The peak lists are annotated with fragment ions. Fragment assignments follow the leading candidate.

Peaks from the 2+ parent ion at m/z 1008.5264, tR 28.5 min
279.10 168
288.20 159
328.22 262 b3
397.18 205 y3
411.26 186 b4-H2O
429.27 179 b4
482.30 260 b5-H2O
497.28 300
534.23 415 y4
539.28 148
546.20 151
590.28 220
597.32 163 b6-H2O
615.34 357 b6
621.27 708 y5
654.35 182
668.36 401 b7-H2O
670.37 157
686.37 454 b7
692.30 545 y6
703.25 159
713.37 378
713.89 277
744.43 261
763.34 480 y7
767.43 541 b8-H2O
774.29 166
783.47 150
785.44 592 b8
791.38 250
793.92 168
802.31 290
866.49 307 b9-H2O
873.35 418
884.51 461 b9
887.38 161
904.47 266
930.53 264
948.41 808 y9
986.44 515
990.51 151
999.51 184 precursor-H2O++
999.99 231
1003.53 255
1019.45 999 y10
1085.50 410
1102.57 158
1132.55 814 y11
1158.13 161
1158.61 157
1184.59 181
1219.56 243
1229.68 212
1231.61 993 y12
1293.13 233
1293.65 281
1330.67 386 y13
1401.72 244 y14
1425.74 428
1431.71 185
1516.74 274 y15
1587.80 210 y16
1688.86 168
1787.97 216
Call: TLLTADAVVIAGQAASHC(triox)VK (90%)
Mods: trioxidation on C18 | Calculated monoisotopic mass: 2015.0357 Da | Precursor error: +1.2 ppm | Measured neutral mass: 2015.038 Da

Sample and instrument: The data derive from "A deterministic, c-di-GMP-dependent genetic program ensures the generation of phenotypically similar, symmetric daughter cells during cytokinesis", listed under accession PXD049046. The sample analysed here came from Myxococcus xanthus. The sample: material: cells; treatment: biotin 100 µM and cephalexin 35 µg/ml; time: 4 h; medium: 1% CTT liquid medium; extract: streptavidin enrichment of biotinylated proteins, on-bead tryptic digest. enzyme=trypsin. Instrument and fragmentation method: Orbitrap Exploris 480, HCD.